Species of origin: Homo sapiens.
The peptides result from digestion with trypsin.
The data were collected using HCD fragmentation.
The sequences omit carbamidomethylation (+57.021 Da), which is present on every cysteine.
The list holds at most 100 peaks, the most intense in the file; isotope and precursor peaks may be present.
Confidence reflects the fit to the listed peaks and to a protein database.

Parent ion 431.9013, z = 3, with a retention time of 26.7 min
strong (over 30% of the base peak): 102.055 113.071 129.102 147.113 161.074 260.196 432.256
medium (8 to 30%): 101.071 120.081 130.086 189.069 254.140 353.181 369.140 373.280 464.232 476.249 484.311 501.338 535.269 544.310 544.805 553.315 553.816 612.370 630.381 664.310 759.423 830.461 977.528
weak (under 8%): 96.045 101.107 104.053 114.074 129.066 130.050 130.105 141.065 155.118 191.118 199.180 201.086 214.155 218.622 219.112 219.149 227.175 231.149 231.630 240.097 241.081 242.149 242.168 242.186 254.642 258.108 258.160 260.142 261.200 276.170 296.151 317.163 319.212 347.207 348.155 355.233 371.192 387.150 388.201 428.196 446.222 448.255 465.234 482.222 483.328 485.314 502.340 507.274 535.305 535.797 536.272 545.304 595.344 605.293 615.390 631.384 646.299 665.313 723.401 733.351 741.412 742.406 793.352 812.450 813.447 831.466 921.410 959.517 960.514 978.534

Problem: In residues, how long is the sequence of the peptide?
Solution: 11 residues long.

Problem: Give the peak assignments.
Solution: y1 147.113, y2 260.196, y3 373.280, y4 501.338, y5 630.381, y6 759.423, y7 830.461, y8 977.528, y9++ 553.315, b2 189.069, b3 317.163, b4 464.232, b5 535.269, b6 664.310, b7 793.352, b8 921.410, y1-H2O 129.102, y1-NH3 130.086, y2-H2O 242.186, y4-H2O 483.328, y4-NH3 484.311, y5-H2O 612.370, y6-H2O 741.412, y7-H2O 812.450, y8-H2O 959.517, y9-H2O++ 544.310, y9-NH3++ 544.805, b4-H2O 446.222, b6-H2O 646.299, a2 161.074, a5 507.274, int. FA-CO 191.118, int. LL-CO 199.180, int. AE 201.086, int. QL-CO 214.155, int. FA 219.112, int. LL 227.175, int. EQ-H2O 240.097, int. QL 242.149, int. EQ 258.108, int. MK 260.142, int. KF 276.170, int. KFA 347.207, int. FAE 348.155, int. EQL-H2O 353.181, int. QLL 355.233, int. EEQ-H2O 369.140, int. EQL 371.192, int. EEQ 387.150, int. KFAE 476.249, imm(Q) 101.071, imm(K) 101.107, imm(E) 102.055, imm(M) 104.053, imm(F) 120.081, y1-H2O iso1 130.105, y2 iso1 261.200, b4 iso1 465.234, y4-NH3 iso1 485.314, y4 iso1 502.340, b5 iso1 536.272, y9-NH3++ iso1 545.304, y9++ iso1 553.816, y5 iso1 631.384, b6 iso1 665.313, y7-H2O iso1 813.447, y7 iso1 831.466, y8-H2O iso1 960.514, y8 iso1 978.534

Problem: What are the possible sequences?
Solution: GMKFAEEQLLK
Reliability: 0.99
Alternatives: none